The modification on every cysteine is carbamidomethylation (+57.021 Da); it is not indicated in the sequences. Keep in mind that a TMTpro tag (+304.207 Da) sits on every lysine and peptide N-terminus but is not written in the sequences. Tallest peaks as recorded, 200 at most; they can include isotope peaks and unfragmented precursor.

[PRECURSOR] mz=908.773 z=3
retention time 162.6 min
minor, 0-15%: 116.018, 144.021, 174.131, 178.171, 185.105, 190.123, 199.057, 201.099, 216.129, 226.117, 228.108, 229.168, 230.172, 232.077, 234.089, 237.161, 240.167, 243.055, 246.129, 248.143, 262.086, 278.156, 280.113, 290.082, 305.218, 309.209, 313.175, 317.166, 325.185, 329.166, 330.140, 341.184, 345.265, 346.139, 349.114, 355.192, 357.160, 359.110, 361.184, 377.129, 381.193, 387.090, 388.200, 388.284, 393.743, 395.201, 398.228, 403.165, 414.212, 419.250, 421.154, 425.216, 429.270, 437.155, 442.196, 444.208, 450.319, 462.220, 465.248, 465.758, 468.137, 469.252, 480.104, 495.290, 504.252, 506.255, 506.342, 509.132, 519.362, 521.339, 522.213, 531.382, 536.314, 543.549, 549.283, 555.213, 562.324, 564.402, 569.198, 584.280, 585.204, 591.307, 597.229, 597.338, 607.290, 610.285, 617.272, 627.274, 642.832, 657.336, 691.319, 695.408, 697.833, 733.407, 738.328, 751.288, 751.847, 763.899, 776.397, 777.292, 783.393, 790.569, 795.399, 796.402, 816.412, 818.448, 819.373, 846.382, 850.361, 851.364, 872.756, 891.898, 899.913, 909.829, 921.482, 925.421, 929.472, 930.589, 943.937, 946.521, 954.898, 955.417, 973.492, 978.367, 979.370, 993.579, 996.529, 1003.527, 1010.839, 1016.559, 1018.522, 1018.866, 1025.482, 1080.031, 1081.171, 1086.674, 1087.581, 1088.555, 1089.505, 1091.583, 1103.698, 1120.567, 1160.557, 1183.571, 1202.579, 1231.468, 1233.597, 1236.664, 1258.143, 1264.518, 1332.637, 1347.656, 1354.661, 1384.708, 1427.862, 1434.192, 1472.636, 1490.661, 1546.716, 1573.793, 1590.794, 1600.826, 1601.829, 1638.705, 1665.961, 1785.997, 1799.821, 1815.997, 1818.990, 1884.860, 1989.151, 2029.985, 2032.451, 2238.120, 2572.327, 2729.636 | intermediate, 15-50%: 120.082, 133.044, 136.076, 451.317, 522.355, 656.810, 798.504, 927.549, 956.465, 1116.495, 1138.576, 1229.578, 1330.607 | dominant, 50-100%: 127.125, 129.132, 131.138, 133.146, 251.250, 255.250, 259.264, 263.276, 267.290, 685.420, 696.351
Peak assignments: 120.082: F immonium | 127.125: reporter | 129.132: reporter | 131.138: reporter | 133.044: C(cam) immonium | 133.146: reporter | 136.076: Y immonium | 403.165: int CEL | 421.154: int PYC | 451.317: y1 | 468.137: int CFC | 522.355: y2 | 549.283: b2 | 685.420: y3 | 696.351: b3 | 697.833: y8(2+) | 798.504: y4 | 927.549: y5 | 956.465: b5 | 1087.581: y6 | 1116.495: b6 | 1229.578: b7 | 1330.607: b8 | 1472.636: b9-H2O | 1490.661: b9 | 1590.794: y10-H2O
ID: DEFPYCLTCFCELYAK
Match confidence: confident, 99%
Close rivals: none in contention
Chemical formula: C111[13C]14H184N22[15N]4O35S3; Theoretical neutral mass: 2723.2931 Da; Explained intensity: 44%; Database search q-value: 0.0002; Protein: Four and a half LIM domains 2 (Fhl2, G3H5P2); Protein positions: 204-219; Species: Cricetulus griseus; Order not fixed by the main ion series: D1-E2, P4-Y5

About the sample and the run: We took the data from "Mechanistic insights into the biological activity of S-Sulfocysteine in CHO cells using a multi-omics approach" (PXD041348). Species sampled: Cricetulus griseus. Sample details: run type: fraction series; strain: CHO-K1 GS; material: cells; extract: tryptic peptides, high pH reversed-phase fraction; fraction: fraction 3. The digest was prepared with trypsin. Acquisition instrument: timsTOF Pro.